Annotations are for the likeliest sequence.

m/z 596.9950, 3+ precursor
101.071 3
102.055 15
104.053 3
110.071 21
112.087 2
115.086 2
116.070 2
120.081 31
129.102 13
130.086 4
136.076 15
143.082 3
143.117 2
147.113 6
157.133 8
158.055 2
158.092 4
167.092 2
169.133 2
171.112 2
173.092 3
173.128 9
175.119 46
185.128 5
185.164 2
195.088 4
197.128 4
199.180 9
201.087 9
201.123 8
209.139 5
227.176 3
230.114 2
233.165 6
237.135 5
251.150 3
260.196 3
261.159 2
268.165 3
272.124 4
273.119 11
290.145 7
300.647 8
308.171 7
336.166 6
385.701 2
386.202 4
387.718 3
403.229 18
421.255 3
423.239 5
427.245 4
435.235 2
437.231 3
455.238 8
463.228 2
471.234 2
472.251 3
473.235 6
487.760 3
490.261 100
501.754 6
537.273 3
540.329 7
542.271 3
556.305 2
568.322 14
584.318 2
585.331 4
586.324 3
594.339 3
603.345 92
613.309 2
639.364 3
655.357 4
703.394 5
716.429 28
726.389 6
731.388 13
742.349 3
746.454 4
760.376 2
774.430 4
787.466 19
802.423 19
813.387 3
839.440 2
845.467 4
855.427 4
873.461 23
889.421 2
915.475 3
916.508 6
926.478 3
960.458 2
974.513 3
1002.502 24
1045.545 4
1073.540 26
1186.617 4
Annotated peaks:
102.055: E immonium
110.071: H immonium
112.087: R-NH3 immonium
115.086: internal AA-CO
120.081: F immonium
136.076: Y immonium
143.082: internal AA
143.117: internal LG-CO
157.133: internal AL-CO
158.092: y1-NH3
167.092: internal GH-CO
171.112: internal LG
173.092: internal AE-CO
173.128: internal IS-CO
175.119: y1
185.128: internal AL
195.088: internal GH
199.180: internal LI-CO
201.087: internal AE
201.123: internal IS
227.176: internal LI
233.165: a2
251.150: internal HL
261.159: b2
272.124: internal AAE
273.119: y2-NH3
290.145: y2
308.171: internal LGH
386.202: y3-NH3
403.229: y3
421.255: internal LGHL
427.245: a4
437.231: b8^2+
455.238: b4
471.234: internal GHLY
472.251: y4-H2O
473.235: y4-NH3
490.261: y4
501.754: b9^2+
537.273: b10^2+
540.329: a5
568.322: b5
585.331: y5-H2O
586.324: y5-NH3
603.345: y5
703.394: a6
716.429: y6
731.388: b6
774.430: a7
787.466: y7
802.423: b7
845.467: a8
873.461: b8
916.508: y8
974.513: a9
1002.502: b9
1045.545: a10
1073.540: b10
1186.617: b11
Candidate: FLGHLYAAEALISLDR
ID confidence: very strong, 99%
PTMs: none
Intensity explained: 83%
Bond coverage: 13 of 15
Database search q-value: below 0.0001
Species: Homo sapiens

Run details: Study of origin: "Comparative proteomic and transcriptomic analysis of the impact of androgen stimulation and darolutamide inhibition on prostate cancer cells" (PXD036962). Sample source (organism): Homo sapiens. Recorded for this sample: strain: VCaP; material: prostate cancer cell line. Digestion: trypsin. Measured on Q Exactive Plus (HCD).